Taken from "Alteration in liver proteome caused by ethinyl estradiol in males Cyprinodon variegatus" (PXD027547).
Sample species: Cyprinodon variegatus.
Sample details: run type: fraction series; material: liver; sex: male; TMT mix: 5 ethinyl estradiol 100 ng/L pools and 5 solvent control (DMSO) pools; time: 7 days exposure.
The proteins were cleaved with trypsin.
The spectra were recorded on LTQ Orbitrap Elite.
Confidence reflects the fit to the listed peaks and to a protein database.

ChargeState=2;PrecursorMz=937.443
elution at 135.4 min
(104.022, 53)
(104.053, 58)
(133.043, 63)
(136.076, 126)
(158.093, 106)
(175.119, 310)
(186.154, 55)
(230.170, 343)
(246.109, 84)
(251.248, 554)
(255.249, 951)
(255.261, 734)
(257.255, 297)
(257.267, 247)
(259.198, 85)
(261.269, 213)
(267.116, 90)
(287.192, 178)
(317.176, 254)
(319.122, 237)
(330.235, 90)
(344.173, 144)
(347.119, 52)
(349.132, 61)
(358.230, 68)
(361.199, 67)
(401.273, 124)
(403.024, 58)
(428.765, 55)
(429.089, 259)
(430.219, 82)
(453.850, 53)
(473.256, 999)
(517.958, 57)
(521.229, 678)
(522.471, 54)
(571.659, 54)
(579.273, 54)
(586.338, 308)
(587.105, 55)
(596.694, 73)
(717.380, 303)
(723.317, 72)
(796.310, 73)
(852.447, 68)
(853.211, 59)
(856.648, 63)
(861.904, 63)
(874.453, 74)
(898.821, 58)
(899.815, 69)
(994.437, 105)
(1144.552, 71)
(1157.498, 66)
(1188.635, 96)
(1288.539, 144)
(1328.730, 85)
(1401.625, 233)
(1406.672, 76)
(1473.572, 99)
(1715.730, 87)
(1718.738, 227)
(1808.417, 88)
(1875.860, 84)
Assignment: (tmt)-GADIMYSGTIDC(cam)WR, 0.55 / (tmt)-GADIMYSGTLDC(cam)WR, 0.40
The I/L forms fit the peaks equally well.
Assigned peaks, taking the likeliest candidate:
104.053 → imm. M
133.043 → imm. C(cam)
136.076 → imm. Y
158.093 → y1-NH3
175.119 → y1
230.170 → cleaved tag
246.109 → int SGT
259.198 → a1
287.192 → b1
330.235 → a2
344.173 → y2-NH3
358.230 → b2
361.199 → y2
473.256 → b3
521.229 → y3
586.338 → b4
717.380 → b5
994.437 → y8
1157.498 → y9
1288.539 → y10
1401.625 → y11